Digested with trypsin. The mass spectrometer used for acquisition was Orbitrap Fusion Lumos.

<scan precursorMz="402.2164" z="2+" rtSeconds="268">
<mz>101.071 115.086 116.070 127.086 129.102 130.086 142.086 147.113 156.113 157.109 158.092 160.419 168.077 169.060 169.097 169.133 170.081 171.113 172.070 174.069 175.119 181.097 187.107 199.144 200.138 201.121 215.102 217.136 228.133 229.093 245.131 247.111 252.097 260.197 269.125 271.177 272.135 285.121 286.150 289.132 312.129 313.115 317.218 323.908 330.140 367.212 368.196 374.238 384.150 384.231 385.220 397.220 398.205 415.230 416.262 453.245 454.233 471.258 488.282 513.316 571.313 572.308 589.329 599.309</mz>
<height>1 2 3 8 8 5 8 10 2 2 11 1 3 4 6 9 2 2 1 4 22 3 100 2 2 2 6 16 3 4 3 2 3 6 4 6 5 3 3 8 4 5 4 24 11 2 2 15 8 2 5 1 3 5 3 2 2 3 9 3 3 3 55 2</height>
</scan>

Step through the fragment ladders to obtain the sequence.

The 2+ precursor at m/z 402.2164 corresponds to a neutral mass of 802.418 Da.

From a start of water plus a proton (19.018), the y ions read from the C-terminal end:
y1 147.113: +128.095 = K
y2 260.197: +113.084 = L/I
y3 317.218: +57.021 = G
y4 374.238: +57.020 = G
y5 488.282: +114.044 = N
y6 589.329: +101.047 = T
The gap from the last y ion to the whole peptide (MH+) is 214.10, which corresponds to perhaps D + V (order unknown)

Reading, N- to C-terminus: [214.10 Da]TNGGLK (unresolved stretches are given as masses). Read L as L or I.

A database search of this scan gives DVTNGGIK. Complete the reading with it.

DV accounts for the 214.10 gap (calc. 214.095).
Calculated mass 802.418 Da; observed 802.418 Da.

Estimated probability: 99%
Annotated peaks: y1-H2O (129.102), y1-NH3 (130.086), y1 (147.113), internal-GI (171.113), internal-NG (172.070), a2 (187.107), b2 (215.102), internal-GGI (228.133), internal-NGG (229.093), y2 (260.197), y3 (317.218), internal-TNGG (330.140), y4 (374.238), y5-NH3 (471.258), y5 (488.282), y6-NH3 (572.308), y6 (589.329)